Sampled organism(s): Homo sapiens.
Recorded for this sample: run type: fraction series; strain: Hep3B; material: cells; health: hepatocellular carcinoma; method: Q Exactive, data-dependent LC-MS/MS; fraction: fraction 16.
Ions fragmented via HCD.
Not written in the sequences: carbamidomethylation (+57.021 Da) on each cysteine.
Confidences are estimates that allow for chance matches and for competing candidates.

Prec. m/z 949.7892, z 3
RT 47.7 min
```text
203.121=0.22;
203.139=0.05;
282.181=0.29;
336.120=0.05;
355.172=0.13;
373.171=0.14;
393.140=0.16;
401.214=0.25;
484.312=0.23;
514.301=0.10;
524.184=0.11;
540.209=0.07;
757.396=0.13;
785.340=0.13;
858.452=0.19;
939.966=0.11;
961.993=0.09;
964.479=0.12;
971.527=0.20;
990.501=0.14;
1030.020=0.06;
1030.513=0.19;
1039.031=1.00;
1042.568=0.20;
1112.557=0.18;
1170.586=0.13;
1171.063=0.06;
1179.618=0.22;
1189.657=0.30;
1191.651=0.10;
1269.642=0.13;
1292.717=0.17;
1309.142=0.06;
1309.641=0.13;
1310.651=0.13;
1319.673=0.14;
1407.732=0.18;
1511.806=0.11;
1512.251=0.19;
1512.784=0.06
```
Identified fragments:
203.121: a2
336.120: internal-GYD
393.140: internal-GGYD
401.214: y3
514.301: y4
757.396: y6
858.452: y7
961.993: y17++
971.527: y8
990.501: y18++
1030.020: y19-H2O++
1030.513: y19-NH3++
1039.031: y19++
1042.568: y9
1112.557: y20++
1179.618: y10
1292.717: y11
1407.732: y12
ID: VMGGYDFPGSNSNIDLHALTGWIPER with an M+1 precursor, probability 0.90
PTMs: none
Elemental formula: C127H188N34O39S
Monoisotopic mass: 2845.3494 Da
Explained intensity: 56%
Bonds covered: 13 of 25
Protein match: Calpain-7 (CAPN7, Q9Y6W3)
Organism: Homo sapiens
Measured neutral mass: 2846.346 Da (M+1 peak)